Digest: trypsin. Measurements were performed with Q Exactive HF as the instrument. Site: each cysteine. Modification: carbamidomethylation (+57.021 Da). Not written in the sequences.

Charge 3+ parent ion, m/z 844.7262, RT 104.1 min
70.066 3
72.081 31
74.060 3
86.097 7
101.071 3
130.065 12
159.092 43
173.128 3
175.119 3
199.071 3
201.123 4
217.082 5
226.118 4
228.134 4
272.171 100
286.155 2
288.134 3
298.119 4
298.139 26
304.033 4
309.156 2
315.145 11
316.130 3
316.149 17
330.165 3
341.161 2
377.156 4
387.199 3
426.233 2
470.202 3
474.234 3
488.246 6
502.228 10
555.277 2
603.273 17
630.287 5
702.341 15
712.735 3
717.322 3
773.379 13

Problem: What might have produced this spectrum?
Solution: DTVWQSNSPQTVEWTAVDTDPR [confident, 99%]

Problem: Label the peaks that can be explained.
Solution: y_1 175.12 | y_2 272.17 | y_3 387.20 | y_4 488.25 | y_5 603.27 | y_6 702.34 | y_7 773.38 | b_2 217.08 | b_3 316.15 | b_4 502.23 | b_5 630.29 | b_6 717.32 | b_2-H2O 199.07 | b_3-H2O 298.14 | a_4 474.23 | TV-CO internal 173.13 | TV internal 201.12 | PQ internal 226.12 | VW internal 286.16 | WT internal 288.13 | EW-H2O internal 298.12 | WQ internal 315.15 | EW internal 316.13 | TVE internal 330.17 | PQTV internal 426.23 | PQTVE internal 555.28 | immonium P 70.07 | immonium V 72.08 | immonium T 74.06 | immonium Q 101.07 | immonium W 159.09